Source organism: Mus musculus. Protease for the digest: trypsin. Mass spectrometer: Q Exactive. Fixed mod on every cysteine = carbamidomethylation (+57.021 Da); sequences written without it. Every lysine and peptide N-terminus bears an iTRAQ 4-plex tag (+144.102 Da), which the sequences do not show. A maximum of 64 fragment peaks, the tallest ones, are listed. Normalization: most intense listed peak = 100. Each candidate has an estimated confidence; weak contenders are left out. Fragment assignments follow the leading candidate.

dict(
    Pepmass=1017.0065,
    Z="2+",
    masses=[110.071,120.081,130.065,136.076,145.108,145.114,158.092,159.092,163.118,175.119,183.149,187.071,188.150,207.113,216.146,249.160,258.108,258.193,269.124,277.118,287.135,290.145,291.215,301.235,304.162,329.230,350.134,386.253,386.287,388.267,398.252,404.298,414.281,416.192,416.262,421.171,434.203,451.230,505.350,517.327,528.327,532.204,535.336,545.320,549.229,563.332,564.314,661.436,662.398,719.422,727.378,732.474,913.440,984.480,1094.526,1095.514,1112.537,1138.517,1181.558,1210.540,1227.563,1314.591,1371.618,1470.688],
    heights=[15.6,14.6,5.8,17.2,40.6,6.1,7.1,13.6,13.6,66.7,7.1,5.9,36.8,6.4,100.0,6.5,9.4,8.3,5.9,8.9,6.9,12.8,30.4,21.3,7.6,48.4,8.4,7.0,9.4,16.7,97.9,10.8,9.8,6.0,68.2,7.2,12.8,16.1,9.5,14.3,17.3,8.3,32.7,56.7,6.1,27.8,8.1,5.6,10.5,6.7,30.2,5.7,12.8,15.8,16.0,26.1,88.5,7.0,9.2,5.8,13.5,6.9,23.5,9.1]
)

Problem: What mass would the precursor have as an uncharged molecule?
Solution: In daltons, 2031.998, from (m/z − 1.00728) × 2.

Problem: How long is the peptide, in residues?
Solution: 17 residues long.

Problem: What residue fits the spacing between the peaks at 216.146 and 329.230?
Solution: With a residue mass of 113.084, leucine or isoleucine (L/I) matches the gap of 113.084.

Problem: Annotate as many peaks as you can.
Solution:
  175.12 y1 +R
  304.16 y2 +E
  451.23 y3 +F
  564.31 y4 +I
  727.38 y5 +Y
  913.44 y7 +GE
  984.48 y8 +A
  1112.54 y9 +Q
  1227.56 y10 +N[Deamidated]
  1314.59 y11 +S
  1371.62 y12 +G
  1470.69 y13 +V
  216.15 b1 +A
  329.23 b2 +I
  416.26 b3 +S
  563.33 b4 +F
  662.40 b5 +V
  719.42 b6 +G
  158.09 y1-NH3
  287.14 y2-NH3
  434.20 y3-NH3
  1094.53 y9-H2O
  1095.51 y9-NH3
  1210.54 y10-NH3
  398.25 b3-H2O
  545.32 b4-H2O
  188.15 a1
  301.24 a2
  388.27 a3
  535.34 a4
  187.07 int(GE)
  258.11 int(AGE)
  277.12 int(FE)
  350.13 int(GEY)
  421.17 int(AGEY)
  120.08 immonium F
  136.08 immonium Y
  145.11 intact tag

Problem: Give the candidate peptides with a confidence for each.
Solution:
1. AISFVGSN[Deamidated]QAGEYIFER, probability 99%

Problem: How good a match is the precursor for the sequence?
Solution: Computed m/z 1017.0085, giving -1.9 ppm error.

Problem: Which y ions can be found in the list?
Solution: y1, y2, y3, y4, y5, y7, y8, y9, y10, y11, y12 and y13.

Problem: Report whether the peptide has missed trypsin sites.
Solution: Count: 0.

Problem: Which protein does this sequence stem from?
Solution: Methylmalonate-semialdehyde/malonate-semialdehyde dehydrogenase [acylating], mitochondrial (Aldh6a1, Q9EQ20), residues 256 to 272.